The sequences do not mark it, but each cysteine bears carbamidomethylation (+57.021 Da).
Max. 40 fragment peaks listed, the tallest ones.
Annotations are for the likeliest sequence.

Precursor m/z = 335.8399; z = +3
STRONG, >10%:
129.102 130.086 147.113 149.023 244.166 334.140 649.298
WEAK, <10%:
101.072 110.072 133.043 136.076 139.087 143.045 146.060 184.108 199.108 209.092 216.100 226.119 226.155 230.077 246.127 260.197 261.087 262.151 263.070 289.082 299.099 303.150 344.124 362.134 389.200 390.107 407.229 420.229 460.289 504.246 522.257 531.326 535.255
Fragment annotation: y1-H2O at 129.102, y1-NH3 at 130.086, imm(C(cam)) at 133.043, y1 at 147.113, y2 at 260.197, y6++ at 389.200, y3 at 420.229, y4 at 535.255, y5 at 649.298
Putative IDs:
- IDKNDCLK (prob. 99%)
Chemical formula: C41H72N12O15S
Calculated mass: 1004.4961 Da
Mass error: +1.8 ppm
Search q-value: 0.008
Source protein: Complement component C9 (C9, P48770)
Position in protein: 399-406
Precursor neutral mass: 1004.498 Da
Residues the ladder does not order: I1-D2

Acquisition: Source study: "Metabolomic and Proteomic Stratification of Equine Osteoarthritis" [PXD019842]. The analysed material came from Equus caballus. The sample: material: synovial fluid; extract: native (no depletion). Digest: trypsin. Tandem mass spectra were obtained on Q Exactive.